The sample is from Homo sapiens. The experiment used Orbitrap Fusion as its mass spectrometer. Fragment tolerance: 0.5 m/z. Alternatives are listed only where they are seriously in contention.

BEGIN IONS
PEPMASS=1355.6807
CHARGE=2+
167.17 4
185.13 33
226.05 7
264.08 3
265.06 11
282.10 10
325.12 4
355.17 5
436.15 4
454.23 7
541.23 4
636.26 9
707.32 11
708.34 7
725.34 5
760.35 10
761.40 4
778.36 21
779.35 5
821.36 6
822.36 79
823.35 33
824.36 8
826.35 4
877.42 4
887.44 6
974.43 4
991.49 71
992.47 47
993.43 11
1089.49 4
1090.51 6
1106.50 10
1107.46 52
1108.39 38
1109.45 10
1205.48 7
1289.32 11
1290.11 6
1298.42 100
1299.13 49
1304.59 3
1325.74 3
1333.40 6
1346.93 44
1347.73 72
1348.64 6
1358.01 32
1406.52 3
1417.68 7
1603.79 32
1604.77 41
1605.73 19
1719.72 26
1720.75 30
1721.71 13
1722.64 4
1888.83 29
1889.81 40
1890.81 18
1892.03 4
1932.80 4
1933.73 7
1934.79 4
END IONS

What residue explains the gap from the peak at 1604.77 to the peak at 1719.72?
Observed difference: 114.95. Matching residue: aspartate (D). Residue mass: 115.03.

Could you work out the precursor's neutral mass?
It is 2709.347 Da, since (m/z − 1.00728) × 2 gives that value.

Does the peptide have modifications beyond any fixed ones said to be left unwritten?
Yes. Modification entry: a heavy SILAC label on R2 and a heavy SILAC label on R25.

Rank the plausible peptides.
DR(+10.01)PQEADGIDSVIVVDNVPQVGPDR(+10.01) [0.99]

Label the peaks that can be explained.
y24++: 1298.42
b7: 822.36
y9: 991.49
b10: 1107.46
parent-H2O++: 1346.93
b15: 1604.77
y18 isotope: 1889.81
b10 isotope: 1108.39
y1: 185.13
b7 isotope: 823.35
y15: 1603.79
b16 isotope: 1720.75
y18: 1888.83
b16: 1719.72
y7: 778.36
b15 isotope: 1605.73
b2-NH3: 265.06
b6: 707.32
y24-H2O++: 1289.32
y10: 1106.50
b2: 282.10
y7-H2O: 760.35
b5: 636.26
y4: 454.23
b6 isotope: 708.34
y13: 1417.68
y11: 1205.48
b10-NH3: 1090.51
y7 isotope: 779.35
y4-H2O: 436.15
y1-H2O: 167.17
b18: 1932.80
y8: 877.42
b13: 1406.52
b2-H2O: 264.08
y12: 1304.59

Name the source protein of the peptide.
Eukaryotic translation initiation factor 3 subunit B (EIF3B, P55884), residues 175 to 199.

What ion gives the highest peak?
The peak at m/z 1298.42 belongs to y24++, i.e. the last 24 residues (RPQEADGIDSVIVVDNVPQVGPDR), charge 2+.

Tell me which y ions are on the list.
y1, y4, y7, y8, y9, y10, y11, y12, y13, y15, y18 and y24.